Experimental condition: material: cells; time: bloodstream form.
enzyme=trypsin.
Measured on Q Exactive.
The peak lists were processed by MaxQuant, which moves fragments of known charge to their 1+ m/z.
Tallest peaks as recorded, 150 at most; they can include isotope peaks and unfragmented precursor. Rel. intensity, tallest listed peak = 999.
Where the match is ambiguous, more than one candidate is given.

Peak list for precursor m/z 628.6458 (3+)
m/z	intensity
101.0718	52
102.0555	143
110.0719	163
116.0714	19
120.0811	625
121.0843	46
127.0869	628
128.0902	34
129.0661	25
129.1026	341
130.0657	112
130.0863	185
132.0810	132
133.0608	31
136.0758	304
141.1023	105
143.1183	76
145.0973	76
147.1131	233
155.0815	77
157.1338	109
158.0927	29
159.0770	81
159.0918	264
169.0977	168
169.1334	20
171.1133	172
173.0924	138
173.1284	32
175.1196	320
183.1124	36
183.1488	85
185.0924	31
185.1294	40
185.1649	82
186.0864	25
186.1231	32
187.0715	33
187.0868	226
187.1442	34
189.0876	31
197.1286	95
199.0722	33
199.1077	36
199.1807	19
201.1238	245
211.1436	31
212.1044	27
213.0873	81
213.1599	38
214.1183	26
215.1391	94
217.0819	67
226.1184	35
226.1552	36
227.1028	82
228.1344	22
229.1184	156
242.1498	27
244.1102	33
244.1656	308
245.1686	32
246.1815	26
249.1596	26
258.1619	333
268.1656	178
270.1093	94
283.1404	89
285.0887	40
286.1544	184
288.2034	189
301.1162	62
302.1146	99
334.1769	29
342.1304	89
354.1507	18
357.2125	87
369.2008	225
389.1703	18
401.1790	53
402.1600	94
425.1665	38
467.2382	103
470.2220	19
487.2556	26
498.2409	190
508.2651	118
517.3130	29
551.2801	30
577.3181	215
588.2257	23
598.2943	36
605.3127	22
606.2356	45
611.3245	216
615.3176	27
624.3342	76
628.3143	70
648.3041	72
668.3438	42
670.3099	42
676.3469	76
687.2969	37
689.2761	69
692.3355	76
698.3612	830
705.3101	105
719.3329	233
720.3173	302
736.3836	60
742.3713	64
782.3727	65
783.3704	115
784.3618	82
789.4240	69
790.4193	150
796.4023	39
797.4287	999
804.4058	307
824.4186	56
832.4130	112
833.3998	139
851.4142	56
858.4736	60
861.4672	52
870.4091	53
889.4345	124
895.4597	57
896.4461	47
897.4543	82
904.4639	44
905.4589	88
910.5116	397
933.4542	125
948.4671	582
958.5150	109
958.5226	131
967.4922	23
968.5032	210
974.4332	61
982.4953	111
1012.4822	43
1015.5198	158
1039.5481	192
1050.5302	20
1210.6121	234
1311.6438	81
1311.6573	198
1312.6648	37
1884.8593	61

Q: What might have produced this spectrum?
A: VWDTATGNEIVSLEGHR
Chance of being right: 0.99
Next best: none close

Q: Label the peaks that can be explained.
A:
- E immonium, 102.0555
- H immonium, 110.0719
- y1-NH3, 158.0927
- W immonium, 159.0918
- y1, 175.1196
- a2, 258.1619
- b2, 286.1544
- GNE internal, 301.1162
- y3, 369.2008
- b3, 401.1790
- TGNE internal, 402.1600
- y4, 498.2409
- y5, 611.3245
- y6, 698.3612
- y14++, 742.3713
- y7, 797.4287
- y8, 910.5116
- b9, 974.4332
- y9, 1039.5481
- y11, 1210.6121
- y12, 1311.6573
- y12 isotope, 1312.6648

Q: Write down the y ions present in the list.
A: y1, y3, y4, y5, y6, y7, y8, y9, y11, y12 and y14.